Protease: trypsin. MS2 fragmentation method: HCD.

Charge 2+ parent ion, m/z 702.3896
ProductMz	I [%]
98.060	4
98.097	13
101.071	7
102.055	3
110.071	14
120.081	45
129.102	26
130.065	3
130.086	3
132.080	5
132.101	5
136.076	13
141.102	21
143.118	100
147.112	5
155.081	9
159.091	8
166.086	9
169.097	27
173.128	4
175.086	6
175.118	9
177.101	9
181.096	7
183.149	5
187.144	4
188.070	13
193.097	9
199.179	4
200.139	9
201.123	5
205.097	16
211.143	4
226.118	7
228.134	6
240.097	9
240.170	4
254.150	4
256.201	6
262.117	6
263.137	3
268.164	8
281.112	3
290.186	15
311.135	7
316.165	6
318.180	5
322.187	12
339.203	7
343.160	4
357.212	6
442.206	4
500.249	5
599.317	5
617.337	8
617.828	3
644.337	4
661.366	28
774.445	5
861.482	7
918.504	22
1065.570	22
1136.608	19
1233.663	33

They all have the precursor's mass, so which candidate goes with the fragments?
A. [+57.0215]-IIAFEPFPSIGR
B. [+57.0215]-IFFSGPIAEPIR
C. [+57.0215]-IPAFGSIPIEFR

Selected: C, [+57.0215]-IPAFGSIPIEFR. Totals of matched b and y ions: 3 for A, 4 for B and 12 for C.

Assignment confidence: high, 85%
Marked peaks: 175.118 = y1 | 322.187 = y2 | 661.366 = y5 | 774.445 = y6 | 861.482 = y7 | 918.504 = y8 | 1065.570 = y9 | 1136.608 = y10 | 1233.663 = y11 | 617.337 = y11(2+) | 268.164 = b2 | 339.203 = b3 | 644.337 = y5-NH3 | 143.118 = a1 | 240.170 = a2 | 141.102 = int. PA-CO | 169.097 = int. PA | 173.128 = int. SI-CO | 177.101 = int. FG-CO | 183.149 = int. IP-CO | 201.123 = int. SI | 205.097 = int. FG | 211.143 = int. IP | 316.165 = int. PAF | 102.055 = Imm-E | 120.081 = Imm-F